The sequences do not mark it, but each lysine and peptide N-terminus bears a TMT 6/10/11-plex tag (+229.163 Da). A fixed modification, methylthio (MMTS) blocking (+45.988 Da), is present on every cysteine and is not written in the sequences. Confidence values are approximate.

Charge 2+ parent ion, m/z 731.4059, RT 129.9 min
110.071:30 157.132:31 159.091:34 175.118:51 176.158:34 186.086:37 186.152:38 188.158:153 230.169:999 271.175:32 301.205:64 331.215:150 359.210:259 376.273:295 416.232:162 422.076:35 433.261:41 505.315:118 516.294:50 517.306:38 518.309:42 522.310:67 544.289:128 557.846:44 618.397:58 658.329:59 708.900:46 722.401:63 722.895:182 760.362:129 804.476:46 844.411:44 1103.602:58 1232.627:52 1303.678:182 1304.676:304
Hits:
1) EGQNWLEK | 0.99
Modified residues: only the fixed ones
Error: -3.9 ppm
Intensity explained: 66%
Bonds covered: 7 of 7
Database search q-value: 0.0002
Residues the ladder does not order: none
Fragment matches: W immonium at 159.09 | int GQ at 186.09 | whole tag at 230.17 | a1 at 331.22 | b1 at 359.21 | y1 at 376.27 | b2 at 416.23 | y2 at 505.32 | a3 at 516.29 | b3 at 544.29 | y3 at 618.40 | b4 at 658.33 | p-H2O^2 at 722.40 | p-NH3^2 at 722.90 | y4 at 804.48 | b5 at 844.41 | y7 at 1103.60

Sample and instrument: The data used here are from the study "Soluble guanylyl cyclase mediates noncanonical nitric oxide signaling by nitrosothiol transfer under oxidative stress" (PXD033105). Species in the dataset: Mus musculus and Rattus norvegicus. The digesting enzyme was trypsin. Which instrument? Q Exactive HF.